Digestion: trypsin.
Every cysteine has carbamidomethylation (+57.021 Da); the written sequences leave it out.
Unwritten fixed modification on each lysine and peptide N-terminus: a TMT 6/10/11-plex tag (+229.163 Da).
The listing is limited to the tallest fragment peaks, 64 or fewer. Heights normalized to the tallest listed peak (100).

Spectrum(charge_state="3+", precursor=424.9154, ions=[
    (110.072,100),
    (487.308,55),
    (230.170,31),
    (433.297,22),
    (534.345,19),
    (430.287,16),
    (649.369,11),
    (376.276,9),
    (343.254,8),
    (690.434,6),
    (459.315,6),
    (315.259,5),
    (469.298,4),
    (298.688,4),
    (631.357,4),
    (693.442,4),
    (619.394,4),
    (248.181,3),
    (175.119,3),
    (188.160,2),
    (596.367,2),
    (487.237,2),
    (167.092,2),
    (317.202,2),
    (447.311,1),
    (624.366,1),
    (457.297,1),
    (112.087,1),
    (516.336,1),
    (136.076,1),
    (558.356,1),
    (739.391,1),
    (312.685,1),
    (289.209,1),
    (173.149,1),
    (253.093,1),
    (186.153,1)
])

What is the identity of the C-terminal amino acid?
Lysine, written K.

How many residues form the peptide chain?
Number of residues: 8.

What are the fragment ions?
immonium H = 110.072, b3 = 487.308, intact tag = 230.170, y2 = 433.297, y3 = 534.345, b2 = 430.287, y4 = 649.369, y1 = 376.276, b1 = 343.254, a3 = 459.315, a1 = 315.259, b3-H2O = 469.298, y4-H2O = 631.357, a4 = 596.367, b4 = 624.366, y3-H2O = 516.336, b5 = 739.391, b4++ = 312.685, int. HD = 253.093

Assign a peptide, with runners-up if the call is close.
ISGHDTGK
Est. probability: 0.99
Close rivals: none found